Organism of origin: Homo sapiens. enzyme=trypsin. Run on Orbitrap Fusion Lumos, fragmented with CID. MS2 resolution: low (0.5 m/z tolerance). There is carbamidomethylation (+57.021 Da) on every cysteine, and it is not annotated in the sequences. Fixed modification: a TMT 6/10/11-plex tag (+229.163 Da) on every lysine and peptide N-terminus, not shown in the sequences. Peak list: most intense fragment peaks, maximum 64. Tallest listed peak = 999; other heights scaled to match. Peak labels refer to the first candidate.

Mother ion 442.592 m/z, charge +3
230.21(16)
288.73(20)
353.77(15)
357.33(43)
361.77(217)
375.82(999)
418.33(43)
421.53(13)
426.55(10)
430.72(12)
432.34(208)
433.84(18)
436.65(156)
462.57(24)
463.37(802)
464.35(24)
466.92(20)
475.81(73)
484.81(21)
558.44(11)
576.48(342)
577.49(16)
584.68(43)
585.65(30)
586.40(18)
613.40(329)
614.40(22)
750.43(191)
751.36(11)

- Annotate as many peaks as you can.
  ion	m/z
y2 +SK	463.37
y3 +I	576.48
y3^2	288.73
y4^2 +H	357.33
b3 +YGY	613.40
b4 +H	750.43
b4^2	375.82
b6^2 +IS	475.81
b2-H2O or b5^2	432.34
parent-H2O^3	436.65
y2+i	464.35
y3+i	577.49
b3+i	614.40
b4+i	751.36

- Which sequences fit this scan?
  YGYHISK
Conf.: 98%
Not ruled out: nothing close

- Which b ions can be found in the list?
  b3, b4 and b6.